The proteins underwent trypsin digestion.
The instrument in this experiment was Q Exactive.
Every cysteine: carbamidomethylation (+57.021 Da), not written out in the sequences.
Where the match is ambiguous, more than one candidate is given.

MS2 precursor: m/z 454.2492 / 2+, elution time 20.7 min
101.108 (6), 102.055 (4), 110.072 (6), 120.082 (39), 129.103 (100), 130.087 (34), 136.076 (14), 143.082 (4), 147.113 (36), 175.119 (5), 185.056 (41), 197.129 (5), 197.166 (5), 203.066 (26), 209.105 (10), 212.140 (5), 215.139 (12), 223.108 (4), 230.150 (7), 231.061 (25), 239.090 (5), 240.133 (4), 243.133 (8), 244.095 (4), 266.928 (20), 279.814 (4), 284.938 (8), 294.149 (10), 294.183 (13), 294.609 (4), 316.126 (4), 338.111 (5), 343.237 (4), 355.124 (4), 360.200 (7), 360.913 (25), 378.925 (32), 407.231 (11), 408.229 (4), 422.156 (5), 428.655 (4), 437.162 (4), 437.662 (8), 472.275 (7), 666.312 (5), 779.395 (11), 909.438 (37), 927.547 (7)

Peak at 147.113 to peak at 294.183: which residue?
Gap of 147.070 observed, consistent with residue mass 147.068 for phenylalanine (F).

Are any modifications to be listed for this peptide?
No reportable modification.

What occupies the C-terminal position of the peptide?
K, lysine.

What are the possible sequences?
KLEENFK, 0.98

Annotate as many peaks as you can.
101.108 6 a1
102.055 4 imm. E
110.072 6 none
120.082 39 imm. F
129.103 100 y1-18
130.087 34 y1-17
136.076 14 none
143.082 4 none
147.113 36 y1
175.119 5 none
185.056 41 none
197.129 5 none
197.166 5 none
203.066 26 none
209.105 10 none
212.140 5 none
215.139 12 none
223.108 4 none
230.150 7 none
231.061 25 none
239.090 5 none
240.133 4 none
243.133 8 none
244.095 4 none
266.928 20 none
279.814 4 none
284.938 8 none
294.149 10 none
294.183 13 y2
294.609 4 none
316.126 4 none
338.111 5 none
343.237 4 a3
355.124 4 none
360.200 7 none
360.913 25 none
378.925 32 none
407.231 11 none
408.229 4 y3
422.156 5 none
428.655 4 none
437.162 4 none
437.662 8 none
472.275 7 none
666.312 5 y5
779.395 11 y6
909.438 37 none
927.547 7 none